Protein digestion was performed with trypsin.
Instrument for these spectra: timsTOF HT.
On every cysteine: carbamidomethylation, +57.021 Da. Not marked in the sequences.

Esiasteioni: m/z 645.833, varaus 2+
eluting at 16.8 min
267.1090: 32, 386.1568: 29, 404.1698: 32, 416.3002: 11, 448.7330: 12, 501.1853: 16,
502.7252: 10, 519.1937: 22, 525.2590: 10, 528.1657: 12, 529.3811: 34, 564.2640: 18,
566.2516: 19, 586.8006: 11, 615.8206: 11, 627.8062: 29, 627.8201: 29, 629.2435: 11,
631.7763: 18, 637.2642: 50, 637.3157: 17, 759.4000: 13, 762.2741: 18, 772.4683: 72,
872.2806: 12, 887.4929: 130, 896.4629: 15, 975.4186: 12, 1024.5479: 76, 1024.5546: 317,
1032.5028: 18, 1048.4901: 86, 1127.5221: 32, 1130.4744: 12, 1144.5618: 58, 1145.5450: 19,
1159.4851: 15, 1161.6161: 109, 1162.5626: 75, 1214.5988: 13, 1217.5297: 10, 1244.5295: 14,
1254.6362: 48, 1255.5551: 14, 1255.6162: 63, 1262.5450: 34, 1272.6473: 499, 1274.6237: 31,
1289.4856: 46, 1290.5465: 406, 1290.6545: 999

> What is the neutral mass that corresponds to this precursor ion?
Neutral mass: 1289.651 Da; formula: (m/z − 1.00728) × 2.

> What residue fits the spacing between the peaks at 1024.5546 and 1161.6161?
The peaks are 137.0615 apart, matching histidine (H) with residue mass 137.0589.

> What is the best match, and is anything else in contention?
EHHDQDIIRK (0.99)

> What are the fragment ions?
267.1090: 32 b2, 386.1568: 29 b3-18, 404.1698: 32 b3, 416.3002: 11 y3, 448.7330: 12 n/a, 501.1853: 16 b4-18,
502.7252: 10 n/a, 519.1937: 22 b4, 525.2590: 10 n/a, 528.1657: 12 n/a, 529.3811: 34 y4, 564.2640: 18 b9-17^2,
566.2516: 19 n/a, 586.8006: 11 n/a, 615.8206: 11 n/a, 627.8062: 29 n/a, 627.8201: 29 n/a, 629.2435: 11 b5-18,
631.7763: 18 n/a, 637.2642: 50 n/a, 637.3157: 17 p-17^2, 759.4000: 13 n/a, 762.2741: 18 b6, 772.4683: 72 y6,
872.2806: 12 n/a, 887.4929: 130 y7, 896.4629: 15 n/a, 975.4186: 12 n/a, 1024.5479: 76 n/a, 1024.5546: 317 y8,
1032.5028: 18 n/a, 1048.4901: 86 n/a, 1127.5221: 32 b9-17, 1130.4744: 12 n/a, 1144.5618: 58 b9, 1145.5450: 19 n/a,
1159.4851: 15 n/a, 1161.6161: 109 y9, 1162.5626: 75 n/a, 1214.5988: 13 n/a, 1217.5297: 10 n/a, 1244.5295: 14 n/a,
1254.6362: 48 n/a, 1255.5551: 14 n/a, 1255.6162: 63 n/a, 1262.5450: 34 n/a, 1272.6473: 499 n/a, 1274.6237: 31 n/a,
1289.4856: 46 n/a, 1290.5465: 406 n/a, 1290.6545: 999 p

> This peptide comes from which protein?
Enoyl-CoA hydratase (D1631_00790, A0A3M7TB36), residues 77 to 86 (other genes whose proteins hold it: 1).

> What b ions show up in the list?
b2, b3, b4, b6 and b9.

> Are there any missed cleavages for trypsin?
Cleavage was missed after R9, for a total of 1.

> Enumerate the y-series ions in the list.
y3, y4, y6, y7, y8 and y9.